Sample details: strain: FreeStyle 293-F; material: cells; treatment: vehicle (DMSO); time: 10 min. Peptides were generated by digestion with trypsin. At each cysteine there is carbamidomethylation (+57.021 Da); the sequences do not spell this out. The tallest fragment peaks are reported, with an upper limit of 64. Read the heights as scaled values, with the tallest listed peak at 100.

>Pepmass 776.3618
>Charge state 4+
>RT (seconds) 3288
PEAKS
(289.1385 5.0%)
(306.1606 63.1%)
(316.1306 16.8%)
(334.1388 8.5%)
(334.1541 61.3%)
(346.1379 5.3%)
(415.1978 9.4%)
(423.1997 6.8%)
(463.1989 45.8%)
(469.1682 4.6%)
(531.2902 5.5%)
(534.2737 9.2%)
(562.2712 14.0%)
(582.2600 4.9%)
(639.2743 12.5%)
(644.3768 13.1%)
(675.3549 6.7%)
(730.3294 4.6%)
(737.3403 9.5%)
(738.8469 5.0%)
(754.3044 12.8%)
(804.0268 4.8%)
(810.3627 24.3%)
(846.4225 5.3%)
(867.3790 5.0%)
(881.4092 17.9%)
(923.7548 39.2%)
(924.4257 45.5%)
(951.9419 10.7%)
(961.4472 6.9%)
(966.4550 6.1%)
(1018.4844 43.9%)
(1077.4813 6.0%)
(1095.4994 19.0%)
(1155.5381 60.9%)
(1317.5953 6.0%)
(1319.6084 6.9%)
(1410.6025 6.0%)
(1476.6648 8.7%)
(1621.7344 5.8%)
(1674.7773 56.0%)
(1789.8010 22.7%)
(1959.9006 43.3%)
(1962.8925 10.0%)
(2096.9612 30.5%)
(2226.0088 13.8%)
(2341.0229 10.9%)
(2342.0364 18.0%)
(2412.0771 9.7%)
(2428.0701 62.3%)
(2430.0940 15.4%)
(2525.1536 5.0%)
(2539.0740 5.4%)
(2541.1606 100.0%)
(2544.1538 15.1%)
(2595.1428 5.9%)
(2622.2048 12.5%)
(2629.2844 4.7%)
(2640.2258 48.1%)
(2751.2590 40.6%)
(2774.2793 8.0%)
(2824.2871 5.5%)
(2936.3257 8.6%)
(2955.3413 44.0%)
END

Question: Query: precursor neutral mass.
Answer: 3101.418 Da, from (m/z − 1.00728) × 4.

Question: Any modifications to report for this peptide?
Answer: None to report.

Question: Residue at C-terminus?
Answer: Arginine, i.e. R.

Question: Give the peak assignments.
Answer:
531.2902 → y4
644.3768 → y5 +L
846.4225 → y7 +SD
961.4472 → y8 +D
1018.4844 → y9 +G
1155.5381 → y10 +H
1476.6648 → y13 +GTY
738.8469 → y13²⁺
1674.7773 → y15 +PT
1789.8010 → y16 +D
951.9419 → y17²⁺ +I
1959.9006 → y18 +G
2096.9612 → y19 +H
2226.0088 → y20 +E
2341.0229 → y21 +D
2428.0701 → y22 +S
2541.1606 → y23 +I
2640.2258 → y24 +V
923.7548 → y25³⁺ +E
2955.3413 → y26 +W
334.1541 → b2 +FW
463.1989 → b3 +E
562.2712 → b4 +V
675.3549 → b5 +I
730.3294 → y13-NH3²⁺
2622.2048 → y24-H2O
2751.2590 → y25-H2O
306.1606 → a2
534.2737 → a4
316.1306 → internal WE
415.1978 → internal WEV
423.1997 → internal HGID
469.1682 → internal SDEH
2342.0364 → y21+i

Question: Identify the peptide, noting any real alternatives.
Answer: FWEVISDEHGIDPTGTYHGDSDLQLDR 0.99

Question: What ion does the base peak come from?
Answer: It is y23 at m/z 2541.1606: the last 23 residues (ISDEHGIDPTGTYHGDSDLQLDR), charge 1+.